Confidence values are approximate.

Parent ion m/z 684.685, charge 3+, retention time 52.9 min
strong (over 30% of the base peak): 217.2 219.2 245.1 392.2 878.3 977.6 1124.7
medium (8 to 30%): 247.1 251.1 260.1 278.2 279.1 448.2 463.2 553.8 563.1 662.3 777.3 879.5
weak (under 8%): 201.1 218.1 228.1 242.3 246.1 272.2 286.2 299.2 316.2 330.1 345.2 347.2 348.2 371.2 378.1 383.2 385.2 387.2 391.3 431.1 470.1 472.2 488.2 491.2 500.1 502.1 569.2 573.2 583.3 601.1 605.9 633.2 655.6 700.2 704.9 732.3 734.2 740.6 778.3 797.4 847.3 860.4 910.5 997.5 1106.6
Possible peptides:
1. SGDIEAAVVGGVSLLDADAHR: almost certain, 99%
Calculated monoisotopic mass: 2051.0283 Da
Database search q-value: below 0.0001
Protein: Polyketide synthase PksL (pksL, Q05470)
Residues: 4253-4273
Organism: Bacillus subtilis
What each peak is: 260.1 [b3], 383.2 [y3], 502.1 [b5], 563.1 [b13-H2O 2+], 569.2 [y5], 573.2 [b6], 605.9 [y12 2+], 704.9 [y14 2+], 740.6 [y15 2+], 797.4 [y7], 910.5 [y8], 997.5 [y9]

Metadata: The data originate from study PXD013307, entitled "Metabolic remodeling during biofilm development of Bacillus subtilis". This one is from Bacillus subtilis subsp. subtilis NCIB 3610 = ATCC 6051 = DSM 10. Conditions of this sample: strain: NCIB 3610; material: pellicle biofilm cells; time: 28 h. Cleaved with trypsin. The method of fragmentation was HCD. Expect fragment mass errors of up to 0.5 m/z.